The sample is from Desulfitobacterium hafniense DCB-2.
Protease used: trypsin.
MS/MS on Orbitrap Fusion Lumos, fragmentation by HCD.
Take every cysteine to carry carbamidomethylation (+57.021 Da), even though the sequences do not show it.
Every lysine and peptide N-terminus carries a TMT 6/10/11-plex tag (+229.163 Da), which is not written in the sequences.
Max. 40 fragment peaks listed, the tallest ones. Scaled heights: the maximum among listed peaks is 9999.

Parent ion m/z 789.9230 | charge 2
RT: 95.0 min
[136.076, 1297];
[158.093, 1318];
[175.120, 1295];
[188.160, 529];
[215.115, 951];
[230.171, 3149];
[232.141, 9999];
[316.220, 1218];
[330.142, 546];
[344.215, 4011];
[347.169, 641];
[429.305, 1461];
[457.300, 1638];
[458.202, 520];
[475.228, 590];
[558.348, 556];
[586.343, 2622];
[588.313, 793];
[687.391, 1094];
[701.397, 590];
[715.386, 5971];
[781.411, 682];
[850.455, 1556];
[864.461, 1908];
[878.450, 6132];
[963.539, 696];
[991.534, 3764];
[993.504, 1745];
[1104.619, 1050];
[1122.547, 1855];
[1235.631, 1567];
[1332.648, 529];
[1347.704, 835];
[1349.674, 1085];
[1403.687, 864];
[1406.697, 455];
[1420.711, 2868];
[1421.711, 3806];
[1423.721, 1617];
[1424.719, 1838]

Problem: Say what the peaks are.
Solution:
- y1 +R, 175.120
- y2 +G, 232.141
- y3 +D, 347.169
- y4 +Q, 475.228
- y5 +L, 588.313
- y6 +L, 701.397
- y7 +Y, 864.461
- y8 +E, 993.504
- y9 +E, 1122.547
- y10 +I, 1235.631
- b1 +N, 344.215
- b2 +I, 457.300
- b3 +E, 586.343
- b4 +E, 715.386
- b5 +Y, 878.450
- b6 +L, 991.534
- b7 +L, 1104.619
- b9 +QD, 1347.704
- y1-NH3, 158.093
- y2-NH3, 215.115
- y3-NH3, 330.142
- y4-NH3, 458.202
- a1, 316.220
- a2, 429.305
- a3, 558.348
- a4, 687.391
- a5, 850.455
- a6, 963.539
- prec-NH3^2, 781.411
- immonium Y, 136.076
- intact tag, 230.171

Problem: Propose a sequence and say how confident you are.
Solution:
1. NIEEYLLQDGR (99%)